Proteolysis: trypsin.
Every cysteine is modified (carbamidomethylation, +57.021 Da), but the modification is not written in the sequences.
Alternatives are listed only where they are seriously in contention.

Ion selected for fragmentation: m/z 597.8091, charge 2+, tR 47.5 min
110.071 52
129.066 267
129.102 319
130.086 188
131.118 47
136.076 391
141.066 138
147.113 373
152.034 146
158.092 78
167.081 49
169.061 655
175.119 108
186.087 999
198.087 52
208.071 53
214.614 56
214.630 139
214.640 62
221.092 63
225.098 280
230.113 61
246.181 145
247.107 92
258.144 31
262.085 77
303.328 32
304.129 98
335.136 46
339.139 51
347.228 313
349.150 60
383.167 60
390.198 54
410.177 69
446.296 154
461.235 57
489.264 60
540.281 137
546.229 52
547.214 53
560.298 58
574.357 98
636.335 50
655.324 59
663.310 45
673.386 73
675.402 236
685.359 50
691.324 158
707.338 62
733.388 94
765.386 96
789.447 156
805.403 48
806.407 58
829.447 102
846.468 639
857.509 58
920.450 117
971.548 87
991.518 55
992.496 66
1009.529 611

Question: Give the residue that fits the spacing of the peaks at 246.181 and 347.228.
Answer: The gap comes to 101.047. The residue that fits is threonine (T), residue mass 101.048.

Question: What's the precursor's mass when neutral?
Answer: 1193.604 Da. Working: subtract the proton mass 1.00728 from the m/z, then multiply by 2.

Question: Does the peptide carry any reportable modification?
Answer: The answer is no.

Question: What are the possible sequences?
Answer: GQYGNTQVTVK, firm

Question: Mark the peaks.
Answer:
  147.113 y1
  246.181 y2
  347.228 y3
  446.296 y4
  574.357 y5
  675.402 y6
  789.447 y7
  846.468 y8
  1009.529 y9
  186.087 b2
  349.150 b3
  129.102 y1-H2O
  130.086 y1-NH3
  829.447 y8-NH3
  991.518 y9-H2O
  992.496 y9-NH3
  560.298 y10-H2O++
  169.061 b2-NH3
  158.092 a2
  221.092 int YG
  230.113 int TQ
  335.136 int YGN
  136.076 imm(Y)

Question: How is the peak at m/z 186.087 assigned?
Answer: For m/z 186.087, the assignment is b2: the first 2 residues (GQ), charge 1+.

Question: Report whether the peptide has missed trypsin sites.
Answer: No missed sites.